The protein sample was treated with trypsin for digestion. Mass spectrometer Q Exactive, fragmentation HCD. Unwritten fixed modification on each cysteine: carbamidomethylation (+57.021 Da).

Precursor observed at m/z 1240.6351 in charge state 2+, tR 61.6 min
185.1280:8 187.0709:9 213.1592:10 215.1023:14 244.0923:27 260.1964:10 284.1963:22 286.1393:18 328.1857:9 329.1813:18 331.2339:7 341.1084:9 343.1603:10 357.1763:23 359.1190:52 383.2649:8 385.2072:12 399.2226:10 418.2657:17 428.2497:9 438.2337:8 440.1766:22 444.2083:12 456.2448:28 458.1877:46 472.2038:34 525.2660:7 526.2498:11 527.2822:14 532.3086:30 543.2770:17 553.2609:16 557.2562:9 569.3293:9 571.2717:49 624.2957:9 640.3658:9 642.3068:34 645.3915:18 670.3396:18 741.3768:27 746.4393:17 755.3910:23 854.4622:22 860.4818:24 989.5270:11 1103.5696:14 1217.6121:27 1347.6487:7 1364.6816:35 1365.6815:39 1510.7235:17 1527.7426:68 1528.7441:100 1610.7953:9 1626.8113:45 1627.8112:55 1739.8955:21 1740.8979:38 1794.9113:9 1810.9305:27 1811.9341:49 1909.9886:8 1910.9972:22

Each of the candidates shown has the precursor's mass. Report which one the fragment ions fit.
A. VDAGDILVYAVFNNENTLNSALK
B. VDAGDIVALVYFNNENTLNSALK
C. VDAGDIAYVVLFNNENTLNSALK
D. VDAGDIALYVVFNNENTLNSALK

B, peptide VDAGDIVALVYFNNENTLNSALK. b and y ions matched to peaks: 17 for A, 24 for B, 18 for C and 19 for D.

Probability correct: 99%
Ions assigned: [(1528.7441, "y13 13C"), (1527.7426, "y13"), (1627.8112, "y14 13C"), (359.1190, "internal DAGD"), (1811.9341, "y16 13C"), (571.2717, "b6"), (458.1877, "b5"), (1626.8113, "y14"), (1365.6815, "y12 13C"), (1740.8979, "y15 13C"), (1364.6816, "y12"), (532.3086, "y5"), (244.0923, "internal NE"), (1217.6121, "y11"), (741.3768, "b8"), (1810.9305, "y16"), (860.4818, "y8"), (357.1763, "internal AGDI"), (284.1963, "internal IVA"), (440.1766, "b5-H2O"), (854.4622, "b9"), (1739.8955, "y15"), (645.3915, "y6"), (329.1813, "internal NTL"), (286.1393, "b3"), (670.3396, "b7"), (543.2770, "a6"), (1510.7235, "y13-NH3"), (746.4393, "y7"), (418.2657, "y4"), (553.2609, "b6-H2O"), (1103.5696, "y10"), (215.1023, "b2"), (385.2072, "internal GDIV"), (989.5270, "y9"), (343.1603, "b4"), (213.1592, "internal IV"), (260.1964, "y2"), (399.2226, "internal DIVA"), (328.1857, "internal DIV"), (187.0709, "internal DA"), (383.2649, "internal VALV"), (1909.9886, "y17"), (185.1280, "internal AL"), (331.2339, "y3"), (1347.6487, "y12-NH3")]